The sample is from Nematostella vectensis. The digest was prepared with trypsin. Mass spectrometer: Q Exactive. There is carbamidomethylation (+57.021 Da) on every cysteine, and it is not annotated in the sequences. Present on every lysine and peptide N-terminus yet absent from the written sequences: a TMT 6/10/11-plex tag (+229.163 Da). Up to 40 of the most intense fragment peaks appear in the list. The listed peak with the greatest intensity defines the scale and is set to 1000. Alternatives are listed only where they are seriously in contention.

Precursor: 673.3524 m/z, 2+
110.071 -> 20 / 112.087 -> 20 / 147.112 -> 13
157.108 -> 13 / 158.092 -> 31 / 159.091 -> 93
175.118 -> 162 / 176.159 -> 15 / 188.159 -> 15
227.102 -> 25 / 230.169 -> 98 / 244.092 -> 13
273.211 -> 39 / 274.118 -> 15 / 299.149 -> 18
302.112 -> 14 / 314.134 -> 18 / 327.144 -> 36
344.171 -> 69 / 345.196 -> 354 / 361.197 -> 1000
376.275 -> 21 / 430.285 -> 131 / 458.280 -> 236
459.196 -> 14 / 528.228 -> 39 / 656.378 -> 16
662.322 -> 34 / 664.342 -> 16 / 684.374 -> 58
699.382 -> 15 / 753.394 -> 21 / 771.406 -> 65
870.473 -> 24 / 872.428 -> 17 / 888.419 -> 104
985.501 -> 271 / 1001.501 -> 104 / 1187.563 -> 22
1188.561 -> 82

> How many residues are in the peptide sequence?
Peptide length = 9 residues.

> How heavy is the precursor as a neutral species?
A neutral mass of 1344.690 Da follows from (m/z − 1.00728) × 2.

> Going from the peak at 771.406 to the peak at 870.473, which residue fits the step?
That is a gap of 99.067, so it matches valine (V) (residue mass 99.068).

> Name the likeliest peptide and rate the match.
DIPESVDWR (99%)

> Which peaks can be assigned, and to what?
112.09	immonium R-NH3
157.11	y1-H2O
158.09	y1-NH3
159.09	immonium W
175.12	y1
227.10	internal-PE
230.17	intact tag
274.12	internal-DW-CO
302.11	internal-DW
314.13	internal-PES
344.17	y2-NH3
345.20	b1
361.20	y2
430.29	a2
458.28	b2
459.20	y3-NH3
528.23	internal-PESVD
656.38	a4
662.32	y5
664.34	precursor-H2O 2+
684.37	b4
753.39	b5-H2O
771.41	b5
870.47	b6
888.42	y7
985.50	b7
1001.50	y8